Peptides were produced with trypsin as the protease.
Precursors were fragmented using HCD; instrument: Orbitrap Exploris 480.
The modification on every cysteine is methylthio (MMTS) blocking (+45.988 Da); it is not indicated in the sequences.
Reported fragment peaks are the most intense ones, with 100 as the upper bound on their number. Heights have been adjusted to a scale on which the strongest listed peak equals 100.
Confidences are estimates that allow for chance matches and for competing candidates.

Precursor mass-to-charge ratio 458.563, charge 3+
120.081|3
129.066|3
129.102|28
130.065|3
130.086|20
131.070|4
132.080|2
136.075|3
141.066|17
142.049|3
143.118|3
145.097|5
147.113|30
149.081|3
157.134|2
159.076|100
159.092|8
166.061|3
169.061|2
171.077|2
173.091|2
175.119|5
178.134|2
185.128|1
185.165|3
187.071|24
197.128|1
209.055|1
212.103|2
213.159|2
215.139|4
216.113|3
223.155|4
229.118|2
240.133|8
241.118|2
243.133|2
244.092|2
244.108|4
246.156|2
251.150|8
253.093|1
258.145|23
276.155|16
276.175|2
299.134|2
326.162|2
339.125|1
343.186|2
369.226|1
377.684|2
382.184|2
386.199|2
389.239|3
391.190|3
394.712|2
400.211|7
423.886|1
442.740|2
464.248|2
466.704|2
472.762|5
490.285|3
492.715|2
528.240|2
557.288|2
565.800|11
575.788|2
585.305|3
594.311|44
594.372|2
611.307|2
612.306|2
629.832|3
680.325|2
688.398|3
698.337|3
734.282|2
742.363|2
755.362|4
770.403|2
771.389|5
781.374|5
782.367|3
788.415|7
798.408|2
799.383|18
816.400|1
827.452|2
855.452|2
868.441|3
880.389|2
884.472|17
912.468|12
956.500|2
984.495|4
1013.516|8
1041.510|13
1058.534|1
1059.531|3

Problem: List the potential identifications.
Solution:
1. DAGWRPNSTIEK	99%

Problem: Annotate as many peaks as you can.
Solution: [(129.066, "int. AG"), (129.102, "y1-H2O"), (130.086, "y1-NH3"), (147.113, "y1"), (159.076, "a2"), (159.092, "imm. W"), (169.061, "b2-H2O"), (187.071, "b2"), (197.128, "int. TI-H2O"), (212.103, "int. PN"), (215.139, "int. TI"), (216.113, "int. GW-CO"), (243.133, "int. IE"), (244.092, "b3"), (244.108, "int. GW"), (258.145, "y2-H2O"), (276.155, "y2"), (299.134, "int. PNS"), (343.186, "int. WR"), (386.199, "y7-NH3++"), (389.239, "y3"), (394.712, "y7++"), (400.211, "int. GWR"), (464.248, "y8-NH3++"), (472.762, "y8++"), (490.285, "y4"), (557.288, "y9-NH3++"), (565.800, "y9++"), (585.305, "y10-H2O++"), (594.311, "y10++"), (629.832, "y11++"), (770.403, "y7-H2O"), (771.389, "y7-NH3"), (788.415, "y7")]